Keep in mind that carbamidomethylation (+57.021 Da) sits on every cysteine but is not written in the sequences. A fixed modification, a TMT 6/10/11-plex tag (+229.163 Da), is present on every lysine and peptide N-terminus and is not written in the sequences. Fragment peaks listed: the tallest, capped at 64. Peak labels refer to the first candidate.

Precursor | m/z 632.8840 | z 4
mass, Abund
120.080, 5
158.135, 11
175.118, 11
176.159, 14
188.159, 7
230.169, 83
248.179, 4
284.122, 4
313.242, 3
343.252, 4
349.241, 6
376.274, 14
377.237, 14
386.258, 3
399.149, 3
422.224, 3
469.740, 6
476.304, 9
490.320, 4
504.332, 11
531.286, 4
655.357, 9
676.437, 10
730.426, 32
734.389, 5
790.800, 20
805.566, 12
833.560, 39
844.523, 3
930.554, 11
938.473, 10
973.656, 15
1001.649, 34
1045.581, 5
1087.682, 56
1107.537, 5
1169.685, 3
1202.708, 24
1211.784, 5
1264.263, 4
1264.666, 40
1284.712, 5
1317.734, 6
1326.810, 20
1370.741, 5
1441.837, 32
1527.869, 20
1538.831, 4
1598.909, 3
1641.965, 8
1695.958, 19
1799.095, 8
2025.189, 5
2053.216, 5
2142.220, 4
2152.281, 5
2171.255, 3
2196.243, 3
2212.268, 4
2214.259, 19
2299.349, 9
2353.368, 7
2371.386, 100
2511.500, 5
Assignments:
376.274,y1
504.332,y2
730.426,y4
1087.682,y5
1202.708,y6
1317.734,y7
1527.869,y9
1598.909,y10
1695.958,y11
2053.216,y12
2152.281,y13
377.237,b1
476.304,b2
833.560,b3
1001.649,b5
1211.784,b7
1326.810,b8
1441.837,b9
1799.095,b10
2025.189,b12
349.241,a1
805.566,a3
973.656,a5
120.080,immonium F
230.169,tag ion
Potential peptides:
1. FVKPAPIDDKPEQK	0.99
PTMs: only the fixed ones
Chemical formula: C106[13C]16H198N22[15N]4O30
Precursor error: -4.6 ppm
Matched intensity: 56%
Cleavages seen: 11 of 13
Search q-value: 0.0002
From protein: serine--tRNA ligase (NEMVEDRAFT_v1g239510, A7RN37)
Position in protein: 466-479
Observed mass: 2527.507 Da

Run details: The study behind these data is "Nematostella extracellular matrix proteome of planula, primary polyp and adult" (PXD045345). The material is from Nematostella vectensis. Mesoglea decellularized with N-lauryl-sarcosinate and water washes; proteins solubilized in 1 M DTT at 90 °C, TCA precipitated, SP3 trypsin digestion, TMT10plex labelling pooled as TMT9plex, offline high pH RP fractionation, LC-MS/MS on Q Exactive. The protease used was trypsin. Instrument = Q Exactive.